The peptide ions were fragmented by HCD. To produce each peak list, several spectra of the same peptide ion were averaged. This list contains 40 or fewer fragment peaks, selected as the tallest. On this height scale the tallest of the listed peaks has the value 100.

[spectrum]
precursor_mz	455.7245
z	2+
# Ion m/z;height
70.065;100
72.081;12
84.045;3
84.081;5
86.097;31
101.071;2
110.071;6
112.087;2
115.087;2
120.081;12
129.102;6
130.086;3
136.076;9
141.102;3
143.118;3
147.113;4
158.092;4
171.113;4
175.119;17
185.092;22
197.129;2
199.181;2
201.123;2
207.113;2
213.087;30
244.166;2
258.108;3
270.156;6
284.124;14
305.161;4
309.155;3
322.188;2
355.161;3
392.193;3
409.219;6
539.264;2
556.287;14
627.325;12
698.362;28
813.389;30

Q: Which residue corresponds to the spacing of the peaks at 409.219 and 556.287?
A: The residue matching the gap of 147.068 is phenylalanine (F), residue mass 147.068.

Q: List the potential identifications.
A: PDAAFSFR [99%]

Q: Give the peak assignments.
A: 175.12 [y1], 322.19 [y2], 409.22 [y3], 556.29 [y4], 627.33 [y5], 698.36 [y6], 813.39 [y7], 213.09 [b2], 284.12 [b3], 355.16 [b4], 158.09 [y1-NH3], 305.16 [y2-NH3], 392.19 [y3-NH3], 539.26 [y4-NH3], 185.09 [a2], 258.11 [internal DAA], 70.07 [immonium P], 112.09 [immonium R-NH3], 120.08 [immonium F]

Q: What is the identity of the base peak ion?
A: m/z 70.065 is identified as immonium P, representing the immonium ion of proline.

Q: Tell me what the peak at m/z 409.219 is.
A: The ion y3 gives the peak at m/z 409.219; it corresponds to the last 3 residues (SFR), charge 1+.

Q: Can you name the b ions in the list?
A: b2, b3 and b4.